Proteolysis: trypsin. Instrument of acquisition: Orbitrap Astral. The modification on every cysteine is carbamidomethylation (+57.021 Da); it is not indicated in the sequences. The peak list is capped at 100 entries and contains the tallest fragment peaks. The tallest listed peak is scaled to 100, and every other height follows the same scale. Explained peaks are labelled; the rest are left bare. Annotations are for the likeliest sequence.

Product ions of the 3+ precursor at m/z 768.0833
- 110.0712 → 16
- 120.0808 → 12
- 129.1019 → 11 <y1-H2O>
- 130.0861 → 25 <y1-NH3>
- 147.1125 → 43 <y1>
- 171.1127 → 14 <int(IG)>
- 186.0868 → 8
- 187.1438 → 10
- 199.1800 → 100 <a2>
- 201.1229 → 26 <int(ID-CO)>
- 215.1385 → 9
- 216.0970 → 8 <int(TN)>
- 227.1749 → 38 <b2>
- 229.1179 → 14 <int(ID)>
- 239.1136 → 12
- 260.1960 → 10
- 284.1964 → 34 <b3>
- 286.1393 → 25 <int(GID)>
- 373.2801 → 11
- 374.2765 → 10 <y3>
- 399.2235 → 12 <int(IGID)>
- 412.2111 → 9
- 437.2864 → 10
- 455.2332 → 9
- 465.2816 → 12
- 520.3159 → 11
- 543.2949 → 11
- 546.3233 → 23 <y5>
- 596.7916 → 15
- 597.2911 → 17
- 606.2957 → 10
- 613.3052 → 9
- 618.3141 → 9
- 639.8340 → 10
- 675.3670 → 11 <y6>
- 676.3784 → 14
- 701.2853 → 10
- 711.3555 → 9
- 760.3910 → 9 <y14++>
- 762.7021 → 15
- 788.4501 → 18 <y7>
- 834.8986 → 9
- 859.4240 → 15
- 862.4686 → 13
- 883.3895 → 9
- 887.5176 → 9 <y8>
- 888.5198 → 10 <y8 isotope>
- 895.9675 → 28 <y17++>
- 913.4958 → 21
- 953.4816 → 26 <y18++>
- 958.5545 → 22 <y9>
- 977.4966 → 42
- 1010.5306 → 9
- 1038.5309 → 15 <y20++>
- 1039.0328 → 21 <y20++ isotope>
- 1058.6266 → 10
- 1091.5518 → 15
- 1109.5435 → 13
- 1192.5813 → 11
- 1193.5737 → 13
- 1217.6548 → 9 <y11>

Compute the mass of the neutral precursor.
By the relation M = (m/z − 1.00728) × 3, M is 2301.228 Da.

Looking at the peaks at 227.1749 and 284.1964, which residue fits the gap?
The gap amounts to 57.0215; the matching residue is glycine (G) at residue mass 57.0215.

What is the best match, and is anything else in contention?
IIGIDLGTTNSCVAVLEGDKVK
Confidence in the match: 99%
Other contenders: none
Further peaks fit a co-eluting peptide: IITHPNFNGNTLDNDIM[Oxidation]LIK, charge 3, m/z 767.06; its peaks: y2 260.1960, y3 373.2801, b4 465.2816, y4 520.3159, b6 676.3784, y7 862.4686, y8 977.4966